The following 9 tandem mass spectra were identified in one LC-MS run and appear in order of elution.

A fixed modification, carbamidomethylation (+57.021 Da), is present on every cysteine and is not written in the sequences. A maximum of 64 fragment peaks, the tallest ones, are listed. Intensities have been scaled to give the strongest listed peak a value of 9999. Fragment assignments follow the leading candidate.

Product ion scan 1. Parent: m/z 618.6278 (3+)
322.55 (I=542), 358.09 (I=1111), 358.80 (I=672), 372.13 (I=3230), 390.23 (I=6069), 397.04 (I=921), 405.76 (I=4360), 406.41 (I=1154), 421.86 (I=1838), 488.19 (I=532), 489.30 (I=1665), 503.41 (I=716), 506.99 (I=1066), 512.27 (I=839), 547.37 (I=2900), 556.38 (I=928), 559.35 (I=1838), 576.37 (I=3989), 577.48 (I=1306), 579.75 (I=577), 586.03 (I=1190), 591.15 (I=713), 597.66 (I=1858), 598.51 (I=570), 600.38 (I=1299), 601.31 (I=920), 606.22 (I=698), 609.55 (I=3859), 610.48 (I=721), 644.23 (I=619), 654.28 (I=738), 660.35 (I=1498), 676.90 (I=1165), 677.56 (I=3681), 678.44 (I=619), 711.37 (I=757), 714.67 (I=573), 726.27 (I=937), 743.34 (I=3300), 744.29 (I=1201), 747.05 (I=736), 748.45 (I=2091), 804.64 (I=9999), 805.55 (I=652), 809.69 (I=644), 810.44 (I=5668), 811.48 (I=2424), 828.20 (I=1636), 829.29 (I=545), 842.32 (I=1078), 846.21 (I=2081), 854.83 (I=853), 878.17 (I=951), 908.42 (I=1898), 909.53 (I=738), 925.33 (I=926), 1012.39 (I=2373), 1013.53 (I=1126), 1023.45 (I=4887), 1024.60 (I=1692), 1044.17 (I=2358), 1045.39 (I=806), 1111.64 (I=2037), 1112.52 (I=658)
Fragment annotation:
405.76,y7 2+
421.86,b8 2+
506.99,y9 2+
547.37,b5 or y10-H2O 2+
556.38,y10 2+
644.23,b6
654.28,y12 2+
711.37,y13 2+
726.27,b7-NH3
743.34,b7
744.29,b7 isotope
804.64,y15 2+
810.44,y7
811.48,y7 isotope
842.32,b8
854.83,b16 2+
878.17,y16 2+
925.33,y8
1012.39,y9
1013.53,y9 isotope
1111.64,y10
1112.52,y10 isotope
First choice: VM[Oxidation]GENPVVSDPDTNHVK
Conf.: very high, 99%

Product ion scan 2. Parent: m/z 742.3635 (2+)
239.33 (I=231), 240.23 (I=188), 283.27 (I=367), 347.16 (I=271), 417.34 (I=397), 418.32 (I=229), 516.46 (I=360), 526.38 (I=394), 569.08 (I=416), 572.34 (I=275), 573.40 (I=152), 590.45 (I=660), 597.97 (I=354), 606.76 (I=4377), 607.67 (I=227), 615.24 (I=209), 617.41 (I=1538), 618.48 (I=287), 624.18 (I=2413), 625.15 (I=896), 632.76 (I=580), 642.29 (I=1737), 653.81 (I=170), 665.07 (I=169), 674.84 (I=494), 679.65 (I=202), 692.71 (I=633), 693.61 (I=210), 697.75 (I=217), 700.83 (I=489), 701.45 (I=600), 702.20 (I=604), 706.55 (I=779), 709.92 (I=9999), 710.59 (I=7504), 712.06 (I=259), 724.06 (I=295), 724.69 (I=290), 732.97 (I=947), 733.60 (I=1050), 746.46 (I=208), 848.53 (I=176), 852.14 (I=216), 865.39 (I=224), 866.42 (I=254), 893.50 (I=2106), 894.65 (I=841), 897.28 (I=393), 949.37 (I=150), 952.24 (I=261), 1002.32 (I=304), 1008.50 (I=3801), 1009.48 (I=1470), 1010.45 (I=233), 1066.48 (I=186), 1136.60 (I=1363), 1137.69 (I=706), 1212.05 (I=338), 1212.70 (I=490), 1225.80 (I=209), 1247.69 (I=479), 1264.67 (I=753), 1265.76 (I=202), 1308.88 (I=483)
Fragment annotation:
347.16,b3
417.34,y3
516.46,y4
572.34,b5-H2O
617.41,y5
618.48,y5 isotope
706.55,y11 2+
732.97,p-H2O 2+
733.60,p-NH3 2+
746.46,y6
866.42,b7
893.50,y7
894.65,y7 isotope
949.37,b8-H2O
1008.50,y8
1009.48,y8 isotope
1066.48,b9
1136.60,y9
1137.69,y9 isotope
1247.69,y10-NH3
1264.67,y10
1265.76,y10 isotope
First choice: AM[Oxidation]QKDFETVLER via the M+1 peak
Conf.: high, 90%

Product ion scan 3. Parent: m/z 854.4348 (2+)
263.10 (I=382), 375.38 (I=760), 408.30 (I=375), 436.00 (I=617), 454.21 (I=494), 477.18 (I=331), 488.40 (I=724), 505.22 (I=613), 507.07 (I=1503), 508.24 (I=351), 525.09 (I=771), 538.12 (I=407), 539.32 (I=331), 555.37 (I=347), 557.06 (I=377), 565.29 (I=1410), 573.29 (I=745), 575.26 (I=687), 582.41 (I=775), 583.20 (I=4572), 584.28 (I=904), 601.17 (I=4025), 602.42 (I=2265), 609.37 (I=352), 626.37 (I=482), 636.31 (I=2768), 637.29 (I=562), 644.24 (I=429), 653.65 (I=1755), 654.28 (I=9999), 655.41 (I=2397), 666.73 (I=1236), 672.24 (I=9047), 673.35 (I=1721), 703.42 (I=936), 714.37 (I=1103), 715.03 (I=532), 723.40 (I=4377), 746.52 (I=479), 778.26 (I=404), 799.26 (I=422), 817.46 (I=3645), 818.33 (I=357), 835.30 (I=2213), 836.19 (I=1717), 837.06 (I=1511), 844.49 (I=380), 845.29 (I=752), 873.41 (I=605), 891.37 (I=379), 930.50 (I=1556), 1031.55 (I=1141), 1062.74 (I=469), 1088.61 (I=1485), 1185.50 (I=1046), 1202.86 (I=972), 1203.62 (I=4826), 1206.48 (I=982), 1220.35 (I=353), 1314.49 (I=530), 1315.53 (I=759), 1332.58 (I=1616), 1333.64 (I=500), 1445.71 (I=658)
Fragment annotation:
263.10,b2
488.40,y4
505.22,b4
602.42,y5 or y11 2+
666.73,y12 2+
703.42,y6
714.37,y13-H2O 2+
723.40,y13 2+
778.26,b7
817.46,y7
818.33,y7 isotope
873.41,b8-H2O
891.37,b8
930.50,y8
1031.55,y9
1088.61,y10
1203.62,y11
1332.58,y12
1333.64,b12
1445.71,y13
First choice: YVLEN[Deamidated]GTINTNLNNK
Conf.: very high, 99%

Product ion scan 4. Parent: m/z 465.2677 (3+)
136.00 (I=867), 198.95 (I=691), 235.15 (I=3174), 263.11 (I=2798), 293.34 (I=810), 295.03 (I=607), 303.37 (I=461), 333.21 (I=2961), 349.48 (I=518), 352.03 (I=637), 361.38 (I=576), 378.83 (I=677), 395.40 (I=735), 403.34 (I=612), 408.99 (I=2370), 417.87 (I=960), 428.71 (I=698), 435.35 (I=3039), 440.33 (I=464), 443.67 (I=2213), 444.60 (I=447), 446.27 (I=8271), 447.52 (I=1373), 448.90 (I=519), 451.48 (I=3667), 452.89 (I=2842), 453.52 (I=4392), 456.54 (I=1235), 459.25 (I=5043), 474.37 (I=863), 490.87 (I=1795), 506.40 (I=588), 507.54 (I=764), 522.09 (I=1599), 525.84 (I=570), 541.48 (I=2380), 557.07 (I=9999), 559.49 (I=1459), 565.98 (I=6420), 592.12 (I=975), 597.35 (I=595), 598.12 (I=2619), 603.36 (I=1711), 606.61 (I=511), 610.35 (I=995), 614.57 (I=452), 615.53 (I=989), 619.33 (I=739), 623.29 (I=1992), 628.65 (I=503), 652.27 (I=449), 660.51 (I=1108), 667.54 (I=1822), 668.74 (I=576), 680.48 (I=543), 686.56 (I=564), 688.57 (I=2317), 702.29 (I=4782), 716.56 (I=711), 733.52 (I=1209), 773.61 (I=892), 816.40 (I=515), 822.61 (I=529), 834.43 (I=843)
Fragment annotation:
136.00,immonium Y
235.15,a2
263.11,b2
333.21,y3
417.87,b7 2+
446.27,y4
459.25,p-H2O 3+
474.37,b8 2+
506.40,b4
559.49,y5 or b10 2+
565.98,y10 2+
619.33,b5
660.51,y6
733.52,b6
816.40,b7-H2O
834.43,b7
First choice: YVKDLNTLIGEK via the M+1 peak
Conf.: very high, 99%

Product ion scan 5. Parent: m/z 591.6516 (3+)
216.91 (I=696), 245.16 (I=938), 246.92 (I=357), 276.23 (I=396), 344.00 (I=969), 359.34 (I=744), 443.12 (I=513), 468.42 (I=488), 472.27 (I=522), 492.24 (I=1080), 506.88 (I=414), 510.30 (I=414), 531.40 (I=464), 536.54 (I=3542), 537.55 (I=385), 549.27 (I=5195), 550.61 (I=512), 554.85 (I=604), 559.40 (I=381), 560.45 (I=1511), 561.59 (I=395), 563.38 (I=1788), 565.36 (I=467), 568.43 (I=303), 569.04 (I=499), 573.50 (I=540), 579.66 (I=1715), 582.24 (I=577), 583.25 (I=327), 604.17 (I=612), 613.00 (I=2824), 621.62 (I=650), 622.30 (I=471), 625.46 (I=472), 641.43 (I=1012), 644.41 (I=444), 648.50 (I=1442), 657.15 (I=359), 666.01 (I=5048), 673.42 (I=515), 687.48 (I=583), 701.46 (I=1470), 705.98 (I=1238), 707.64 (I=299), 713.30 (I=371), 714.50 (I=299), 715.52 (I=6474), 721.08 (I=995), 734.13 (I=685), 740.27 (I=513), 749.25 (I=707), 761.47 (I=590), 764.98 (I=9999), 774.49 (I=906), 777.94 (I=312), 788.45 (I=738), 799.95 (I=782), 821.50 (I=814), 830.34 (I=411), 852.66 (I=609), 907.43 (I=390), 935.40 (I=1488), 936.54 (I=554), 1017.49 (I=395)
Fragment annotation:
245.16,b2
344.00,b3
359.34,y3
536.54,b10 2+
565.36,b11 2+
579.66,y11 2+
644.41,y6
666.01,y13 2+
701.46,y7
715.52,y14 2+
764.98,y15 2+
799.95,b16 2+
821.50,y16 2+
830.34,y8
First choice: MLVVGDKEAEGGDLALR
Conf.: high, 90%

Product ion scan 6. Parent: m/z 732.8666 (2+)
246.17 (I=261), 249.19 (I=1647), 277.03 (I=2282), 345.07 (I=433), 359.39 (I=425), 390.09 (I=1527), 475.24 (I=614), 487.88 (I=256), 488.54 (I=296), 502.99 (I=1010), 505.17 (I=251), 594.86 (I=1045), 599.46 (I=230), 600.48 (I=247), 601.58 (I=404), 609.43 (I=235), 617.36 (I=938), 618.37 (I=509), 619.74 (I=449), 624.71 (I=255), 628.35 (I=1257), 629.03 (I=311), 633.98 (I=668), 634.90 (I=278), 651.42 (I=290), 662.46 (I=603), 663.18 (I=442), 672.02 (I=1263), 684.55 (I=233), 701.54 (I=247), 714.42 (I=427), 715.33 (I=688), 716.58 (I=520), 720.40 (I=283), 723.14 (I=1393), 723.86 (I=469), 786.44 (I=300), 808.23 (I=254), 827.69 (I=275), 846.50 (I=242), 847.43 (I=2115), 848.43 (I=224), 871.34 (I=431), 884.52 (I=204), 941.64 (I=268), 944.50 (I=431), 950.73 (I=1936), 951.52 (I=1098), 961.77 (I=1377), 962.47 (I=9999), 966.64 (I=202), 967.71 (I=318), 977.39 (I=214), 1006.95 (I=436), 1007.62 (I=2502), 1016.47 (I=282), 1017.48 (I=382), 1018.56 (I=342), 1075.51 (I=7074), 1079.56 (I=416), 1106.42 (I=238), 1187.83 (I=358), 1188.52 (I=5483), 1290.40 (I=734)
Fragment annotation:
246.17,y2
249.19,a2
277.03,b2
359.39,y3
390.09,b3
475.24,a4
594.86,y10 2+
617.36,y5
651.42,y11 2+
714.42,y6-H2O
723.86,p-H2O 2+
847.43,y7
944.50,y8-H2O
962.47,y8
977.39,b8
1075.51,y9
1106.42,b9
1188.52,y10
First choice: YLLIDDDEELAR
Conf.: very high, 99%

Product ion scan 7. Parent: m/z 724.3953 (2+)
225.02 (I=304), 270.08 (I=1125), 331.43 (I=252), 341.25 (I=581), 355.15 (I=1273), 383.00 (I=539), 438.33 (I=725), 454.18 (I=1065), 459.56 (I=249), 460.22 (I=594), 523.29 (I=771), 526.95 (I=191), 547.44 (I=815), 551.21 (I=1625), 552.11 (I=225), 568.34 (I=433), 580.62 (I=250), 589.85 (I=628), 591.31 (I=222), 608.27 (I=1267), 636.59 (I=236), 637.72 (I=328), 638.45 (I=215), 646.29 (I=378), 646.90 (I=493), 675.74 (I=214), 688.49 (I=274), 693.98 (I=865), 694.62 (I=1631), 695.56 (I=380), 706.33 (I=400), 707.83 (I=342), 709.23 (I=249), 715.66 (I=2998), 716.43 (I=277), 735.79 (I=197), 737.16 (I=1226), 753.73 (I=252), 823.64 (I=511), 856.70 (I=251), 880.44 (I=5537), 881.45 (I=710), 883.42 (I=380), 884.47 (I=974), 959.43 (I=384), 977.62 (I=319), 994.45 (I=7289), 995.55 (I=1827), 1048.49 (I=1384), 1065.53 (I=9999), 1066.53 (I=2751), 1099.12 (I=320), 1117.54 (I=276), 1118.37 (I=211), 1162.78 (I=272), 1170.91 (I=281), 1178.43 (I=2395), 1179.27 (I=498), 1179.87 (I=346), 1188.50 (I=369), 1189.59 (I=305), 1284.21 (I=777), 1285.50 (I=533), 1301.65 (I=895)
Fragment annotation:
270.08,b3
355.15,a4
454.18,b5
460.22,y4
547.44,y5
551.21,b6-NH3
552.11,b6-NH3 isotope
568.34,b6
589.85,y11 2+
608.27,b7-NH3
646.29,y12 2+
694.62,y6
695.56,y6 isotope
715.66,p-H2O 2+
737.16,b8-NH3
880.44,y8
881.45,y8 isotope
883.42,b9-H2O
884.47,b9-NH3
994.45,y9
995.55,y9 isotope
1048.49,y10-NH3
1065.53,y10
1066.53,y10 isotope
1117.54,b11
1118.37,b11 isotope
1178.43,y11
1179.27,y11 isotope
1188.50,b12
1189.59,b12 isotope
1301.65,b13
First choice: VGLIANGEFSEALK
Conf.: very high, 99%

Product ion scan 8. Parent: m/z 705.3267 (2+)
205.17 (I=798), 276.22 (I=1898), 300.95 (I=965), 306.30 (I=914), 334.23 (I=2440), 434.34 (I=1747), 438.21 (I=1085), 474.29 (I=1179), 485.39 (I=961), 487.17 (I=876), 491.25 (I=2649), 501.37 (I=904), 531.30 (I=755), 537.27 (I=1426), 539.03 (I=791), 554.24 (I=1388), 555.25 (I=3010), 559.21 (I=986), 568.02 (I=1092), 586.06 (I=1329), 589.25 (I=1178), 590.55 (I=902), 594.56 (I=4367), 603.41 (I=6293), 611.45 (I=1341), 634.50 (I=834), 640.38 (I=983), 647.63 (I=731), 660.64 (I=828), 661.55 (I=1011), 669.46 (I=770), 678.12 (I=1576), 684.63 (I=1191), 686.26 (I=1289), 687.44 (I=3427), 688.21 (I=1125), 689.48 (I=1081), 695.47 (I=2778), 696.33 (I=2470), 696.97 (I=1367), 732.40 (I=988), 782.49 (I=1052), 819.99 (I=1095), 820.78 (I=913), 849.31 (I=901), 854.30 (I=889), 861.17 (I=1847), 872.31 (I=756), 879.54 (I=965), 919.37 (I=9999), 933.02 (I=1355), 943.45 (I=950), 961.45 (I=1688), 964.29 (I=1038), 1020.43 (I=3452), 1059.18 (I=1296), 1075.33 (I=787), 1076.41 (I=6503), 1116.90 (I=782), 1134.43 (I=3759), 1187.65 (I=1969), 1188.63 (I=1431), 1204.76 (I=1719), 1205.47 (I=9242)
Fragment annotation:
205.17,y1
276.22,y2
306.30,a2
334.23,b2
491.25,y4
539.03,y10 2+
603.41,b11 2+
634.50,b5
919.37,b8
943.45,y9-H2O
961.45,y9
1020.43,b9
1076.41,y10
1134.43,b10
1187.65,b11-H2O
1188.63,b11-H2O isotope
1205.47,b11
First choice: FWDGKADVTNAW
Conf.: very high, 99%

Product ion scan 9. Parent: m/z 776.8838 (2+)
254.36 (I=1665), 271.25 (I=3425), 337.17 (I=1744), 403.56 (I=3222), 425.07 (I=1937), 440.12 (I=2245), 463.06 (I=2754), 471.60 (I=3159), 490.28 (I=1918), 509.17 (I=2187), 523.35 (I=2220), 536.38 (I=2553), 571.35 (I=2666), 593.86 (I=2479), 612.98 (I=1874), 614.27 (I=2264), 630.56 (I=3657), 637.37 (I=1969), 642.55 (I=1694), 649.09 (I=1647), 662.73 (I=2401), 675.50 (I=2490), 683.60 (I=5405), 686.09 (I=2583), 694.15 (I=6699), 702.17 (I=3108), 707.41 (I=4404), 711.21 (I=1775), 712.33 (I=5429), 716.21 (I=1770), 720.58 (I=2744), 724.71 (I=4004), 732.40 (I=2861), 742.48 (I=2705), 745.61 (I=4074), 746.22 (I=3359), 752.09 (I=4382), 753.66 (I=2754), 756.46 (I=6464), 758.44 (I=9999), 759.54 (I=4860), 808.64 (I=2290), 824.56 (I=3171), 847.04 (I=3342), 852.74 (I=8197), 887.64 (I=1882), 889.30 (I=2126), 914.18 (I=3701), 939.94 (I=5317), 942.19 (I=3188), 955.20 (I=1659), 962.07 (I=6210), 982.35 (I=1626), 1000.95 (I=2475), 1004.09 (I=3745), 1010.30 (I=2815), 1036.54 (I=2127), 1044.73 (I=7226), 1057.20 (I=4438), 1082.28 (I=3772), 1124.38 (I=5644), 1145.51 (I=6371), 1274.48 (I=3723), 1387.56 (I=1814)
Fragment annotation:
509.17,y4
614.27,b6
711.21,b7
1010.30,y8
1124.38,y9
1145.51,b10
1274.48,b11
1387.56,b12
First choice: IAMINAPM[Oxidation]WTELF
Conf.: high, 85%
Other contenders: IAMINAPMW[Oxidation]TELF - very low, 10%
The site of the modification is ambiguous.

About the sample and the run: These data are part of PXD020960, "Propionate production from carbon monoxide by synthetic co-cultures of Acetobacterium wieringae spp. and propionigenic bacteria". Species listed for the study: Acetobacterium wieringae and Anaerotignum neopropionicum DSM 3847. Peptides were produced with trypsin as the protease. The fragmentation method was CID, and the measurements were made on LTQ Orbitrap. Low-resolution MS/MS; allow 0.5 m/z on fragment masses.